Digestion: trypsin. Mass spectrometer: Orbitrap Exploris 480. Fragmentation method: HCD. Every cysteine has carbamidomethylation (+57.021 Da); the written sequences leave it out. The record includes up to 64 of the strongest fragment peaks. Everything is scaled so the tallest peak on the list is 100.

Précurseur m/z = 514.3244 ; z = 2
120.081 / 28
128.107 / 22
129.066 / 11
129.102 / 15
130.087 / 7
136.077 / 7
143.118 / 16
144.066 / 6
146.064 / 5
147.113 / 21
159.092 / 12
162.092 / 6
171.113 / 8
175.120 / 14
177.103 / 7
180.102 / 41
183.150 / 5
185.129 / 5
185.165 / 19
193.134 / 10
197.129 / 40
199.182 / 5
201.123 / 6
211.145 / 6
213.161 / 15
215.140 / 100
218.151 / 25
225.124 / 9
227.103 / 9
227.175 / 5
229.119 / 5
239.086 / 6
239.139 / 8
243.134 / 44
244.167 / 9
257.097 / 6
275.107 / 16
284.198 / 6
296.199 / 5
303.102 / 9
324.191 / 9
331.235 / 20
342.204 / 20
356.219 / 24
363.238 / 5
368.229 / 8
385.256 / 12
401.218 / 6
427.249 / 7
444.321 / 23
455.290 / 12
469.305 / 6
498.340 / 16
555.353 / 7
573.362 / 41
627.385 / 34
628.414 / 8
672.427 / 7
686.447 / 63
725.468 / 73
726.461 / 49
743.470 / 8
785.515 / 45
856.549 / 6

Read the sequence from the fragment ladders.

The precursor at m/z 514.3244, charge 2+, has a neutral mass of 1026.634 Da.

From a start of water plus a proton (19.018), the y ions read from the C-terminal end:
y1 147.113: +128.095 = K
y2 218.151: +71.038 = A
y3 331.235: +113.084 = L/I
y4 444.321: +113.086 = L/I
y5 573.362: +129.041 = E
y6 686.447: +113.085 = L/I
y7 785.515: +99.068 = V
From the final y ion to the full peptide (MH+): 242.13 = a gap that fits E + L/I, or K + N (order open)

Take a proton (1.007) as the start and read the b series from the N-terminus:
b2 243.134: +242.127 = a gap that fits E + L/I, or K + N (order open)
b3 342.204: +99.070 = V
b4 455.290: +113.086 = L/I

The steps fix (242.127 Da)VLELLAK, where a mass stands for residues that they leave open. L is written for L/I.

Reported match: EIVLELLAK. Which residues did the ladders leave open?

Gap 242.127 -> EI (242.127)
Its calculated mass is 1026.632 Da, and the precursor gives 1026.634.

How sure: very high, 99%
Matched peaks:
  129.102 y(1)-18
  130.087 y(1)-17
  147.113 y(1)
  185.129 internal LA
  185.165 internal IV-28
  199.182 internal LL-28
  201.123 y(2)-17
  213.161 internal IV
  215.140 a(2)
  218.151 y(2)
  225.124 b(2)-18
  227.175 internal LL
  243.134 b(2)
  324.191 b(3)-18
  331.235 y(3)
  342.204 b(3)
  356.219 internal LEL
  444.321 y(4)
  455.290 b(4)
  469.305 internal LELL
  555.353 y(5)-18
  573.362 y(5)
  686.447 y(6)
  785.515 y(7)